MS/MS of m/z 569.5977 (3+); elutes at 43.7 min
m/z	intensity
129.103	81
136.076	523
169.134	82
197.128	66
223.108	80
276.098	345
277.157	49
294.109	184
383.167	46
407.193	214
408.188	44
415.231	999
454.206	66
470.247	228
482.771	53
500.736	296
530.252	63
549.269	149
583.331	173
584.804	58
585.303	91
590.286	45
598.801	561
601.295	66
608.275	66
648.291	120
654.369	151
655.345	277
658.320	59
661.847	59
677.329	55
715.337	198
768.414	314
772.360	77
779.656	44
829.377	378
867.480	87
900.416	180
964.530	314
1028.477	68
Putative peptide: [Carbamyl]-SYLSGGAGAAGGGGADPGNK
Chance of being right: 0.99
Could also be: nothing close
Mods: carbamylation on the N-terminus | Molecular formula: C69H107N23O28 | Precursor error: +3.3 ppm | Explained intensity: 51% | Backbone bonds with an ion: 12 of 19 | Protein match: Transcriptional repressor protein YY1 (YY1, P25490) | Position in protein: 184-203 | Observed mass: 1705.771 Da
Fragment matches: 415.231 = y4 | 530.252 = y5 +D | 601.295 = y6 +A | 658.320 = y7 +G | 715.337 = y8 +G | 772.360 = y9 +G | 829.377 = y10 +G | 900.416 = y11 +A | 1028.477 = y13 +GA | 294.109 = b2 +[Carbamyl]-SY | 407.193 = b3 +L | 608.275 = b6 +SGG | 129.103 = y1-18 | 276.098 = b2-18 | 277.157 = YL internal | 136.076 = immonium Y

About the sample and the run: organism=Homo sapiens. The sample: strain: U2OS; extract: His10-SUMO-2 conjugate purification (denaturing). Protease: trypsin. Fragmentation: HCD.